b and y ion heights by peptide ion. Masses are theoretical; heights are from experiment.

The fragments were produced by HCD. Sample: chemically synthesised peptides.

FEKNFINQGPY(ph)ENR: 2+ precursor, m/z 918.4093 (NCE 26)
175.119 13 y_1
289.162 14 y_2
405.213 6 b_3
519.256 26 b_4
666.325 23 b_5
758.287 28 y_5
779.409 38 b_6
780.354 100 y_12 2+
815.308 76 y_6
893.452 17 b_7
1021.510 29 b_8
1057.410 91 y_8
1078.532 6 b_9
1170.494 38 y_9
1317.562 26 y_10
1431.605 39 y_11

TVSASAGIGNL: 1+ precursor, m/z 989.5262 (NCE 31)
201.123 74 b_2
246.145 34 y_2
288.155 34 b_3
303.166 63 y_3
359.193 21 b_4
416.250 16 y_4
446.225 34 b_5
473.272 61 y_5
517.262 32 b_6
544.309 50 y_6
574.283 100 b_7
631.341 34 y_7
687.367 39 b_8
744.389 24 b_9

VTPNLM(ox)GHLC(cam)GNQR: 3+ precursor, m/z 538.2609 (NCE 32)
175.119 10 y_1
201.123 39 b_2
303.178 2 y_2
317.640 1 y_5 2+
374.182 5 y_6 2+
417.220 2 y_3
442.711 7 y_7 2+
471.222 11 y_8 2+
474.242 22 y_4
544.740 21 y_9 2+
570.270 2 b_10 2+
601.282 39 y_10 2+
634.273 41 y_5
658.303 54 y_11 2+
706.830 100 y_12 2+
719.832 3 b_13 2+
729.360 1 b_7
747.357 27 y_6
757.354 6 y_13 2+
884.416 9 y_7
941.437 24 y_8
1088.472 5 y_9
1201.557 2 y_10

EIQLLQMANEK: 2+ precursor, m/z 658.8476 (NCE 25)
147.113 15 y_1
243.134 54 b_2
276.155 12 y_2
371.193 34 b_3
390.198 27 y_3
417.213 5 y_7 2+
461.235 27 y_4
484.277 29 b_4
537.784 42 y_9 2+
592.276 52 y_5
597.361 14 b_5
720.334 100 y_6
725.419 5 b_6
833.419 96 y_7
946.503 76 y_8
1074.561 51 y_9

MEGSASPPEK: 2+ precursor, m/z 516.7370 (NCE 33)
147.113 9 y_1
261.090 48 b_2
318.112 8 b_3
373.208 13 y_3
405.144 4 b_4
470.261 90 y_4
557.293 22 y_5
628.330 14 y_6
715.362 11 y_7
772.384 100 y_8
901.426 34 y_9

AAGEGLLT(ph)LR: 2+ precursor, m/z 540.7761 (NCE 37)
143.081 100 b_2
175.119 73 y_1
200.103 69 b_3
288.203 79 y_2
329.146 8 b_4
469.217 12 y_3
582.301 23 y_4
695.385 10 y_5
752.407 54 y_6
938.471 17 y_8

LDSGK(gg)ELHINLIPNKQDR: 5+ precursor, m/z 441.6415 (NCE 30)
175.119 19 y_1
229.118 19 b_2
273.653 4 y_4 2+
290.146 6 y_2
316.150 2 b_3
330.675 9 y_5 2+
379.201 100 y_6 2+
418.204 28 y_3
435.743 5 y_7 2+
449.921 8 y_11 3+
483.268 2 b_12 3+
487.616 4 y_12 3+
492.285 2 y_8 2+
497.751 13 b_8 2+
530.630 4 y_13 3+
546.299 24 y_4
549.307 9 y_9 2+
554.293 15 b_9 2+
596.332 2 b_15 3+
605.849 8 y_10 2+
630.350 6 y_15 3+
660.342 28 y_5
667.857 2 b_11 2+
674.378 5 y_11 2+
730.920 3 y_12 2+
757.395 99 y_6
795.442 5 y_13 2+
870.479 5 y_7
983.563 2 y_8
1097.606 3 y_9
1107.579 2 b_9
1221.622 2 b_10